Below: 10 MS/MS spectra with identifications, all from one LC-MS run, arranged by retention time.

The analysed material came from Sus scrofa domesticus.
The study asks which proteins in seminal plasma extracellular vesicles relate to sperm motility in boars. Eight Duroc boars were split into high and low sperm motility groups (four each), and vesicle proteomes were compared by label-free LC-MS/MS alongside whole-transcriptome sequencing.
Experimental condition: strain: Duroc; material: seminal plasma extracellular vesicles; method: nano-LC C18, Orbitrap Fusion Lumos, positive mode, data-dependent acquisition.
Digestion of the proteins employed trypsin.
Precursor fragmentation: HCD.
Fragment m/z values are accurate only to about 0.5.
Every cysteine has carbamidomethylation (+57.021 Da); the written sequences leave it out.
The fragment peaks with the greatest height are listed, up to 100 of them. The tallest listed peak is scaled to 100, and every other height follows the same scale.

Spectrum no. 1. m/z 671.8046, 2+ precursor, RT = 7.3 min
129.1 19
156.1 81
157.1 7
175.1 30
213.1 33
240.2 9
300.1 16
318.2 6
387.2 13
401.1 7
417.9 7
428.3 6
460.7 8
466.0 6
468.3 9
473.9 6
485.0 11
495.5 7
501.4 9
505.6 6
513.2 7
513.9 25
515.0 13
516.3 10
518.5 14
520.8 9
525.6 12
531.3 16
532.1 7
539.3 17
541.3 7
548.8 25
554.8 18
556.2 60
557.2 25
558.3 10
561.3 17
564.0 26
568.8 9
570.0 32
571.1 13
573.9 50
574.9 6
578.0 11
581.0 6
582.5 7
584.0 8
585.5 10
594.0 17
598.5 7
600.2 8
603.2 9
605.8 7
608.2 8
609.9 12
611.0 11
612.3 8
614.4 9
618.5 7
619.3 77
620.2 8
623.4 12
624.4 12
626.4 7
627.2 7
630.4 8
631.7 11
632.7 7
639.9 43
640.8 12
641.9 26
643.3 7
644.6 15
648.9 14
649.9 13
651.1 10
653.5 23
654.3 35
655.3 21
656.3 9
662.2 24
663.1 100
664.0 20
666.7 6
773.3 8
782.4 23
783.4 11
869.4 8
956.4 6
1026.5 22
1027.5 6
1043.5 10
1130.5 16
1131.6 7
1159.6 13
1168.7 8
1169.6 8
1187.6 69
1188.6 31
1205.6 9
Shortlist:
  TSQPRPDSSSSGH (confident, 99%)
Termini: one end was not made by the enzyme
Peak assignments:
| m/z | ion |
|---|---|
| 156.1 | y_1 |
| 213.1 | y_2 |
| 300.1 | y_3 or b_3-NH3 |
| 387.2 | y_4 |
| 561.3 | y_6 |
| 578.0 | y_11^2+ |
| 612.3 | y_12-H2O^2+ |
| 663.1 | p-H2O^2+ |
| 773.3 | y_8 |
| 782.4 | b_7 |
| 783.4 | b_7 M+1 |
| 869.4 | b_8 |
| 956.4 | b_9 |
| 1026.5 | y_10 |
| 1027.5 | y_10 M+1 |
| 1043.5 | b_10 |
| 1130.5 | b_11 |
| 1131.6 | b_11 M+1 |
| 1159.6 | a_12 |
| 1169.6 | b_12-H2O |
| 1187.6 | b_12 |
| 1188.6 | b_12 M+1 |

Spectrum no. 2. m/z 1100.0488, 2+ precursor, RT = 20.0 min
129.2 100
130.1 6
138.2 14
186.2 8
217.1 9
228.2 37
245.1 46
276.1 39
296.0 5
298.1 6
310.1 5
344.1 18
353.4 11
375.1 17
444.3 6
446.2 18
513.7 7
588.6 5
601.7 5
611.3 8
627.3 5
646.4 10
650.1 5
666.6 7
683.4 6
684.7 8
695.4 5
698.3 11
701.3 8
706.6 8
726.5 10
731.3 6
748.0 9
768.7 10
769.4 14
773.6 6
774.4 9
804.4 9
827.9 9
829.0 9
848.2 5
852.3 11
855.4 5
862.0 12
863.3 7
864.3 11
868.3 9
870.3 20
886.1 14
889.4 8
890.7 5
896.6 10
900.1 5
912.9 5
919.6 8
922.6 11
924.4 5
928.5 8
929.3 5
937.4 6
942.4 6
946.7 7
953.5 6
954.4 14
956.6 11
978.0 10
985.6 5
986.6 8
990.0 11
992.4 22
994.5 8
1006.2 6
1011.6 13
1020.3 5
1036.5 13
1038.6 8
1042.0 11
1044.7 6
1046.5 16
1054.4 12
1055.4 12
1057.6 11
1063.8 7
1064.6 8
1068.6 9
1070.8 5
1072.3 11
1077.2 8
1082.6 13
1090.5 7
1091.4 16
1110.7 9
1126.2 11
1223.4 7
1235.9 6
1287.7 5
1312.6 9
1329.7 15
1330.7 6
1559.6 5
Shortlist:
  DEVKPAETPAANSDQTVAVKE (confident, 99%)
Termini: one end was not made by the enzyme
Peak assignments:
| m/z | ion |
|---|---|
| 217.1 | a_2 |
| 245.1 | b_2 |
| 276.1 | y_2 |
| 344.1 | b_3 |
| 375.1 | y_3 |
| 444.3 | a_4 |
| 446.2 | y_4 |
| 646.4 | y_6 |
| 769.4 | b_7 |
| 774.4 | y_7 |
| 827.9 | b_16^2+ |
| 852.3 | b_8-H2O |
| 864.3 | y_17^2+ |
| 870.3 | b_8 |
| 889.4 | y_8 |
| 919.6 | y_18-H2O^2+ |
| 928.5 | y_18^2+ |
| 978.0 | y_19^2+ |
| 1038.6 | b_10 |
| 1090.5 | y_10 |
| 1223.4 | b_12 |
| 1312.6 | y_13-NH3 |
| 1329.7 | y_13 |
| 1330.7 | y_13 M+1 |

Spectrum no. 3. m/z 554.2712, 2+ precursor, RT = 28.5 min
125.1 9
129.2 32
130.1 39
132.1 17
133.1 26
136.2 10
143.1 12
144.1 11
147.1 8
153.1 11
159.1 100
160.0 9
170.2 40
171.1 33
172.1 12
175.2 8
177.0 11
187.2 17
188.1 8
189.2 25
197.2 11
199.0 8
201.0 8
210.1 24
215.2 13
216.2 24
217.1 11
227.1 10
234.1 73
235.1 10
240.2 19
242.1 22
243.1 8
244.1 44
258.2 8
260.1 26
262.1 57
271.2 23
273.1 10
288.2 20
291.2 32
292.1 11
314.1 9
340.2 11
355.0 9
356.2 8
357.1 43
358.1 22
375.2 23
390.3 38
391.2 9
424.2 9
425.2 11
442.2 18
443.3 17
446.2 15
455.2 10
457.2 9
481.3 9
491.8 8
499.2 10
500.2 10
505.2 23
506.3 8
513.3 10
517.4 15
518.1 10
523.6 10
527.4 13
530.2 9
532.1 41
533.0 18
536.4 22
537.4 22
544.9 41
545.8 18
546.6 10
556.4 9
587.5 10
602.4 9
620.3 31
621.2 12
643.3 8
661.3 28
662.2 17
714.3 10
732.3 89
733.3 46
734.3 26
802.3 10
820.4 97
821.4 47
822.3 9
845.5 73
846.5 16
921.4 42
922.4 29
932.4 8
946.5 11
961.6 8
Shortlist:
  WTSIDDVGSK (confident, 99%)
Termini: one end was not made by the enzyme
Peak assignments:
| m/z | ion |
|---|---|
| 147.1 | y_1 |
| 234.1 | y_2 |
| 260.1 | a_2 |
| 273.1 | y_3-H2O |
| 288.2 | b_2 |
| 291.2 | y_3 |
| 357.1 | b_3-H2O |
| 375.2 | b_3 |
| 390.3 | y_4 |
| 391.2 | y_4 M+1 |
| 505.2 | y_5 |
| 506.3 | y_5 M+1 |
| 544.9 | p-H2O^2+ |
| 620.3 | y_6 |
| 621.2 | y_6 M+1 |
| 802.3 | y_8-H2O |
| 820.4 | y_8 |
| 821.4 | y_8 M+1 |
| 921.4 | y_9 |
| 922.4 | y_9 M+1 |

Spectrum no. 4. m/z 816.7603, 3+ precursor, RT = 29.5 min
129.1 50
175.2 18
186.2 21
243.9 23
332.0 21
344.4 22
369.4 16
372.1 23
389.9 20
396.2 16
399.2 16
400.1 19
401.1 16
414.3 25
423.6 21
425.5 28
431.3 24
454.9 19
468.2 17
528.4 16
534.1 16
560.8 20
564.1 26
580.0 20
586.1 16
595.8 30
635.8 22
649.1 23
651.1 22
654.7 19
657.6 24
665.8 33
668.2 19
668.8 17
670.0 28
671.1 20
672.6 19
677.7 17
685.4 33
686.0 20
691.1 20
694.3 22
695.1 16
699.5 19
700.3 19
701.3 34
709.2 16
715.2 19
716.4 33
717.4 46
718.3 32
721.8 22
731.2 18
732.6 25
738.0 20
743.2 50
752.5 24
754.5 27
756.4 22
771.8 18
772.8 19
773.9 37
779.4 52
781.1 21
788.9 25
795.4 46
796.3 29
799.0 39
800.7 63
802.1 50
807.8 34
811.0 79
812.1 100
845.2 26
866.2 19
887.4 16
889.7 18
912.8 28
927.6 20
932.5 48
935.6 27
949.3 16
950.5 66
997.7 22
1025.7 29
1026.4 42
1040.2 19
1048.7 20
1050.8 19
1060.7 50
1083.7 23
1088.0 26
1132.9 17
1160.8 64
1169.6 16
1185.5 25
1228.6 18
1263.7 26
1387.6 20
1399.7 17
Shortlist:
  KGPNGYGFNLHSDKSKPGQFIR as its M+1 isotope (confident, 99%)
Peak assignments:
| m/z | ion |
|---|---|
| 175.2 | y_1 |
| 186.2 | b_2 |
| 468.2 | b_9^2+ |
| 685.4 | b_13-H2O^2+ |
| 694.3 | b_13^2+ |
| 700.3 | y_12^2+ or y_6-NH3 |
| 717.4 | y_6 |
| 773.9 | y_21^3+ |
| 802.1 | b_15^2+ |
| 866.2 | b_16^2+ |
| 887.4 | y_15^2+ |
| 932.5 | y_8 |
| 935.6 | b_9 |
| 997.7 | y_17^2+ |
| 1026.4 | y_18^2+ |
| 1048.7 | b_10 |
| 1060.7 | y_9 |
| 1185.5 | b_11 |
| 1387.6 | b_13 |
| 1399.7 | y_12 |

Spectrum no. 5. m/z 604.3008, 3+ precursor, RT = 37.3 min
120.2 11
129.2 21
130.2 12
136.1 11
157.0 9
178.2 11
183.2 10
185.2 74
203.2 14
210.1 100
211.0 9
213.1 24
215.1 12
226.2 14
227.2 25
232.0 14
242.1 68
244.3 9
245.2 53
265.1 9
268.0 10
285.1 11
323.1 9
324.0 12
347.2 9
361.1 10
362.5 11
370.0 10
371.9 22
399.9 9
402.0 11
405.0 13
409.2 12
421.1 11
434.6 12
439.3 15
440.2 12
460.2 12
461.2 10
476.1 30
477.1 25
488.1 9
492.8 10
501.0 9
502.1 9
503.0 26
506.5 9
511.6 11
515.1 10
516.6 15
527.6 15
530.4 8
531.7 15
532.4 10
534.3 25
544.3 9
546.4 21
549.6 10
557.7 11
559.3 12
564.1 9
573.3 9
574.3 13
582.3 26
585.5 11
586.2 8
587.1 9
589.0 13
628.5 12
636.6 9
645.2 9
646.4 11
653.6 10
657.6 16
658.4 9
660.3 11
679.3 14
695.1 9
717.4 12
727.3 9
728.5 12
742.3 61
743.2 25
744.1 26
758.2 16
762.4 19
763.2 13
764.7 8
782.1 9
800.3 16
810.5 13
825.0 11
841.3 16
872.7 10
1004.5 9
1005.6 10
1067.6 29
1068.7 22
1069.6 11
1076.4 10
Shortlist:
  VIACEGNPEVPVHFDK (confident, 99%)
Termini: one end was not made by the enzyme
Peak assignments:
| m/z | ion |
|---|---|
| 185.2 | a_2 |
| 213.1 | b_2 |
| 409.2 | y_3 |
| 421.1 | b_8^2+ or y_7^2+ |
| 534.3 | y_9^2+ |
| 573.3 | b_5 |
| 645.2 | y_5 |
| 742.3 | y_6 |
| 743.2 | y_6 M+1 |
| 841.3 | y_7 or b_8 |

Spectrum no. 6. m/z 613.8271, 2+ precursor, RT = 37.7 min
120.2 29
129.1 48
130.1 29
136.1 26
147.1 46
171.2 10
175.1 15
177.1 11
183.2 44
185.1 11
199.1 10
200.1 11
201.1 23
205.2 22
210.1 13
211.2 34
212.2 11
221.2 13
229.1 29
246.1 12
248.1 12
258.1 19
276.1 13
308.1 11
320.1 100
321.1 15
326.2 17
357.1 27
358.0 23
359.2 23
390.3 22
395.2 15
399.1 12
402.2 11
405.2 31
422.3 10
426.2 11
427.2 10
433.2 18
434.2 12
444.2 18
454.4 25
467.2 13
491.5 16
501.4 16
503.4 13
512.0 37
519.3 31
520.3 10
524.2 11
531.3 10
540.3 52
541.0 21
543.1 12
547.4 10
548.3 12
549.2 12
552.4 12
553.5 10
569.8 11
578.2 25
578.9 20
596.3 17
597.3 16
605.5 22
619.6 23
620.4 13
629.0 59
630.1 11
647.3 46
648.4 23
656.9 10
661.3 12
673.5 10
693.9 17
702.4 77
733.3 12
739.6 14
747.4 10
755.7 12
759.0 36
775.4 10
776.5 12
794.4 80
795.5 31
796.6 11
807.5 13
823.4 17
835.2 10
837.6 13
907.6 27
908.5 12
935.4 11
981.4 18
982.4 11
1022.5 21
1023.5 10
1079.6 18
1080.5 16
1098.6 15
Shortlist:
  FGDIFKEGSVK (confident, 99%)
Termini: one end was not made by the enzyme
Peak assignments:
| m/z | ion |
|---|---|
| 129.1 | y_1-H2O |
| 147.1 | y_1 |
| 177.1 | a_2 |
| 205.2 | b_2 |
| 246.1 | y_2 |
| 320.1 | b_3 |
| 390.3 | y_4 |
| 405.2 | a_4 |
| 433.2 | b_4 |
| 512.0 | y_9^2+ |
| 519.3 | y_5 |
| 520.3 | y_5 M+1 |
| 540.3 | y_10^2+ |
| 647.3 | y_6 |
| 648.4 | y_6 M+1 |
| 794.4 | y_7 |
| 795.5 | y_7 M+1 |
| 907.6 | y_8 |
| 908.5 | y_8 M+1 |
| 981.4 | b_9 |
| 982.4 | b_9 M+1 |
| 1022.5 | y_9 |
| 1023.5 | y_9 M+1 |
| 1079.6 | y_10 |

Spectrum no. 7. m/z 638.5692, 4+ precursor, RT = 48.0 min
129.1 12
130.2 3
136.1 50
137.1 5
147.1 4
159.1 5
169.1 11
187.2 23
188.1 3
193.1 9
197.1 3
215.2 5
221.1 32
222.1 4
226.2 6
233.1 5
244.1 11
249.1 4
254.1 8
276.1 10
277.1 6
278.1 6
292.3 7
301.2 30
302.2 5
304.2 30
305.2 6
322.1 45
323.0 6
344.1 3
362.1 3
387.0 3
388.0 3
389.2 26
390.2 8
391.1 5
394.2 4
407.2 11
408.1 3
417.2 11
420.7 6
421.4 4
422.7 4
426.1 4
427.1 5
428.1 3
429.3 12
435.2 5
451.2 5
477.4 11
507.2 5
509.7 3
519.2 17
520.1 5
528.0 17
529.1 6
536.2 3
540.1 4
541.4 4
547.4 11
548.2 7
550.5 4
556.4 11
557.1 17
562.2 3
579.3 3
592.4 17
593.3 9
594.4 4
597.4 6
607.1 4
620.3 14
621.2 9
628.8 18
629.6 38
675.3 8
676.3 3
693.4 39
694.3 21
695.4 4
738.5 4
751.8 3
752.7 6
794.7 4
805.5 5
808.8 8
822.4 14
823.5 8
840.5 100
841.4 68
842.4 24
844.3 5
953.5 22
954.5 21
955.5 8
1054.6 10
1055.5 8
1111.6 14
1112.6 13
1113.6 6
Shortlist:
  KDQALEWSPKPSQNEVEPEGPGK as its M+1 isotope (fairly confident, 95%)
Peak assignments:
| m/z | ion |
|---|---|
| 129.1 | y_1-H2O |
| 147.1 | y_1 |
| 159.1 | W immonium |
| 244.1 | b_2 |
| 301.2 | y_3 |
| 556.4 | b_5 |
| 592.4 | y_11^2+ or b_10^2+ |
| 805.5 | b_14^2+ |
| 840.5 | y_16^2+ |
| 1054.6 | y_19^2+ |

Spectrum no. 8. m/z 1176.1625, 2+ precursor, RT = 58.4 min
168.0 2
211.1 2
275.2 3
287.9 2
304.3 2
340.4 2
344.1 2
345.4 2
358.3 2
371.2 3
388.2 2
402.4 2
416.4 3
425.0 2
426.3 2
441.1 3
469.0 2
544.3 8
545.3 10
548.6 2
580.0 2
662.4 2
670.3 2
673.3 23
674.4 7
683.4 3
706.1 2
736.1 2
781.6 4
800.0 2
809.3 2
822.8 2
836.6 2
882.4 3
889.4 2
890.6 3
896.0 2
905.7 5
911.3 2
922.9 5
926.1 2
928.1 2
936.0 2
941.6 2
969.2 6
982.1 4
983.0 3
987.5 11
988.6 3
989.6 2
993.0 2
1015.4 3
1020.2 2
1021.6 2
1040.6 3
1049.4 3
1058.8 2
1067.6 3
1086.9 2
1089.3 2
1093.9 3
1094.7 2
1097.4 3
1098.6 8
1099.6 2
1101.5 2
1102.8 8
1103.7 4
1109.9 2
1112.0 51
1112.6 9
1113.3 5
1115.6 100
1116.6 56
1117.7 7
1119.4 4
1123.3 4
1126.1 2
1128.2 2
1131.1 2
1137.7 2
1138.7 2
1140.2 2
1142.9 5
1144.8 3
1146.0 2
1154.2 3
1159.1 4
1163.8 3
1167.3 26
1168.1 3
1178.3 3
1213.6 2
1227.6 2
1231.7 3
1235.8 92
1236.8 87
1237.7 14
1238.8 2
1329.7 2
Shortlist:
  AALNAVRLLVVDPETDERLQK as its M+1 isotope (confident, 99%)
Peak assignments:
| m/z | ion |
|---|---|
| 275.2 | y_2 |
| 371.2 | y_3-NH3 |
| 388.2 | y_3 |
| 544.3 | y_4 |
| 673.3 | y_5 |
| 674.4 | y_5 M+1 |
| 781.6 | a_8 |
| 889.4 | y_7 |
| 1098.6 | y_9-NH3 |
| 1099.6 | y_9-NH3 M+1 |
| 1102.8 | b_11-H2O or b_20^2+ |
| 1115.6 | y_9 |
| 1116.6 | y_9 M+1 |
| 1235.8 | b_12 |
| 1236.8 | b_12 M+1 |

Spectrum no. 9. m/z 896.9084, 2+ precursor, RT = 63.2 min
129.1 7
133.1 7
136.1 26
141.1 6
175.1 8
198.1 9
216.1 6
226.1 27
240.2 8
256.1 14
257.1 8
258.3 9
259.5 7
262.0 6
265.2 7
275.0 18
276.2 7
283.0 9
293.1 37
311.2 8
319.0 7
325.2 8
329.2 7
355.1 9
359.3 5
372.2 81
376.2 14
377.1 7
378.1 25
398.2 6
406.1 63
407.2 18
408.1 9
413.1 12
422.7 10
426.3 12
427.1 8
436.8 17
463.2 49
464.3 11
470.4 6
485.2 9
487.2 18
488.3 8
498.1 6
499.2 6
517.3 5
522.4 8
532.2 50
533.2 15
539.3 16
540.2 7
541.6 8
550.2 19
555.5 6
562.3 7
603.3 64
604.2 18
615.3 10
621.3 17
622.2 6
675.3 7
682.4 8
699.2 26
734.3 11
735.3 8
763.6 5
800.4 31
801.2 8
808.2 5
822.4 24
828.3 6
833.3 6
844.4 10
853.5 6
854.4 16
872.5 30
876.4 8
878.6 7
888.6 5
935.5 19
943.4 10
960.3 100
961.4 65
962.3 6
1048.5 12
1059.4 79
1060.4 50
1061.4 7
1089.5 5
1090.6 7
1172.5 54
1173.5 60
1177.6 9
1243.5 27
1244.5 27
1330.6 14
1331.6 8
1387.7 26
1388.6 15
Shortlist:
  [Formyl]-TYLGSALVCTCYGGSR (fairly confident, 90%)
Peak assignments:
| m/z | ion |
|---|---|
| 136.1 | Y immonium |
| 175.1 | y_1 |
| 262.0 | y_2 |
| 265.2 | a_2 |
| 275.0 | b_2-H2O |
| 293.1 | b_2 |
| 319.0 | y_3 |
| 376.2 | y_4 |
| 378.1 | a_3 |
| 406.1 | b_3 |
| 407.2 | b_3 M+1 |
| 463.2 | b_4 |
| 464.3 | b_4 M+1 |
| 532.2 | b_5-H2O |
| 533.2 | b_5-H2O M+1 |
| 539.3 | y_5 |
| 540.2 | y_5 M+1 |
| 550.2 | b_5 |
| 603.3 | b_6-H2O |
| 604.2 | b_6-H2O M+1 |
| 621.3 | b_6 |
| 622.2 | b_6 M+1 |
| 699.2 | y_6 |
| 734.3 | b_7 |
| 800.4 | y_7 |
| 801.2 | y_7 M+1 |
| 833.3 | b_8 |
| 960.3 | y_8 |
| 961.4 | y_8 M+1 |
| 1059.4 | y_9 |
| 1060.4 | y_9 M+1 |
| 1172.5 | y_10 |
| 1243.5 | y_11 |
| 1330.6 | y_12 |
| 1331.6 | y_12 M+1 |
| 1387.7 | y_13 |
| 1388.6 | y_13 M+1 |

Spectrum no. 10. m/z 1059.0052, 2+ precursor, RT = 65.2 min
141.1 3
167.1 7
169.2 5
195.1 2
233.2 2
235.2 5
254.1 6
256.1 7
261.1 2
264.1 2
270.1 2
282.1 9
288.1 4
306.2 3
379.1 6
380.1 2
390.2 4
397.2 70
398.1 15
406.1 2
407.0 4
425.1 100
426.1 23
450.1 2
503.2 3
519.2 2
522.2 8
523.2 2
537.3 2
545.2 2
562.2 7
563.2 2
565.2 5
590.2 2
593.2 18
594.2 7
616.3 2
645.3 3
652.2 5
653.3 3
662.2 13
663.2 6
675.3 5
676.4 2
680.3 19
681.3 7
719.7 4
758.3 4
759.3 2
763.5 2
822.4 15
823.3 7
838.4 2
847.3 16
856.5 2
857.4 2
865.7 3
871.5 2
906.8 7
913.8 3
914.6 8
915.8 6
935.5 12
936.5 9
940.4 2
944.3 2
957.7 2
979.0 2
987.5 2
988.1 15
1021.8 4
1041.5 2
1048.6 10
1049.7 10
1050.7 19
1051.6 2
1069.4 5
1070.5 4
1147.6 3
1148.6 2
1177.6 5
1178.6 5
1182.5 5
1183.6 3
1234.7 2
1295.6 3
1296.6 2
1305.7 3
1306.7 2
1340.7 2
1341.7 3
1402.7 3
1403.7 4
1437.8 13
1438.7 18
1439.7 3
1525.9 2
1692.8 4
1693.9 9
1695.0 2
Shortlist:
  [Formyl]-DSGHPASPYEIIFLRDSQG (fairly confident, 85%)
  other (doubtful, 15%)
Peak assignments:
| m/z | ion |
|---|---|
| 288.1 | b_3 |
| 397.2 | a_4 |
| 406.1 | y_4 |
| 407.0 | b_4-H2O |
| 425.1 | b_4 |
| 426.1 | b_4 M+1 |
| 522.2 | b_5 |
| 523.2 | b_5 M+1 |
| 545.2 | y_5-NH3 |
| 562.2 | y_5 |
| 563.2 | y_5 M+1 |
| 565.2 | a_6 |
| 593.2 | b_6 |
| 594.2 | b_6 M+1 |
| 652.2 | a_7 |
| 662.2 | b_7-H2O |
| 663.2 | b_7-H2O M+1 |
| 675.3 | y_6 |
| 676.4 | y_6 M+1 |
| 680.3 | b_7 |
| 681.3 | b_7 M+1 |
| 822.4 | y_7 |
| 823.3 | y_7 M+1 |
| 847.3 | y_15^2+ or b_15-H2O^2+ |
| 935.5 | y_8 |
| 940.4 | b_9 |
| 987.5 | y_18^2+ |
| 1041.5 | a_10 |
| 1048.6 | y_9 |
| 1049.7 | p-H2O^2+ |
| 1069.4 | b_10 |
| 1177.6 | y_10 |
| 1182.5 | b_11 |
| 1183.6 | b_11 M+1 |
| 1295.6 | b_12 |
| 1296.6 | b_12 M+1 |
| 1340.7 | y_11 |
| 1437.8 | y_12 |
| 1692.8 | y_15 |
| 1693.9 | b_15-H2O |
| 1695.0 | b_15-H2O M+1 |